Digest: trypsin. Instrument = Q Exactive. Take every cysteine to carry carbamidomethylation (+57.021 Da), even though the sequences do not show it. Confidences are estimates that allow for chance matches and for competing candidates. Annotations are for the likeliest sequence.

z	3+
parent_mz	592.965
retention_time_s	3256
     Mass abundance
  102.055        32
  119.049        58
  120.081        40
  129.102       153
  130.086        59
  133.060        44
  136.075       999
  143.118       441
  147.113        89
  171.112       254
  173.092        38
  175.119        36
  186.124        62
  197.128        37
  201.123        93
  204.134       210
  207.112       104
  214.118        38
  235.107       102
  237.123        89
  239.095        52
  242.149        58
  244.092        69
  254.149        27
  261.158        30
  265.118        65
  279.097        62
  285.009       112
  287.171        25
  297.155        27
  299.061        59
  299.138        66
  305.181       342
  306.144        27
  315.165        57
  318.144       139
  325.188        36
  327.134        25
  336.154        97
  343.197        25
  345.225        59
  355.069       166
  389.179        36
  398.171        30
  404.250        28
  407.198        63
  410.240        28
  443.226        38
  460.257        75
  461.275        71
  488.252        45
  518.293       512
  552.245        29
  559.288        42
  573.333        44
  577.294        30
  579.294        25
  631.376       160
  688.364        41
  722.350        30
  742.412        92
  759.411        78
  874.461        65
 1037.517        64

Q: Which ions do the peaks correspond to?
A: y(1) +K = 147.113, y(2) +G = 204.134, y(3) +T = 305.181, y(4) +V = 404.250, y(5) +G = 461.275, y(6) +G = 518.293, y(7) +I = 631.376, y(9) +DQ = 874.461, y(10) +Y = 1037.517, b(2) +AV = 171.112, b(3) +A = 242.149, b(4) +T = 343.197, b(6) +YA = 577.294, y(1)-H2O = 129.102, y(1)-NH3 = 130.086, y(2)-H2O = 186.124, y(3)-H2O = 287.171, y(8)-NH3 = 742.412, b(4)-H2O = 325.188, b(5)-H2O = 488.252, b(6)-H2O = 559.288, b(7)-H2O = 722.350, a(2) = 143.118, int(AT) = 173.092, int(VT) = 201.123, int(YA-CO) = 207.112, int(GGV) = 214.118, int(YA) = 235.107, int(TY-CO) = 237.123, int(DQ) = 244.092, int(TY) = 265.118, int(YD) = 279.097, int(YY-CO) = 299.138, int(GGVT) = 315.165, int(ATY-H2O) = 318.144, int(YY) = 327.134, int(ATY) = 336.154, int(YAY) = 398.171, Y immonium = 136.075

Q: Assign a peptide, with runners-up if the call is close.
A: AVATYAYYDQIGGVTGK
Confidence: near certain, 99%
Close rivals: none in contention

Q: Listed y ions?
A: y1, y2, y3, y4, y5, y6, y7, y9 and y10.

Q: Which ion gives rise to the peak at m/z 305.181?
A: m/z 305.181, ion y(3), the last 3 residues (TGK), charge 1+.

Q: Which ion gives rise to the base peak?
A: For m/z 136.075, the assignment is Y immonium: the immonium ion of tyrosine.

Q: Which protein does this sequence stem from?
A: Extracellular solute-binding protein (HMPREF9195_01649, A0AA87TEN7, Treponema medium), residues 294 to 310.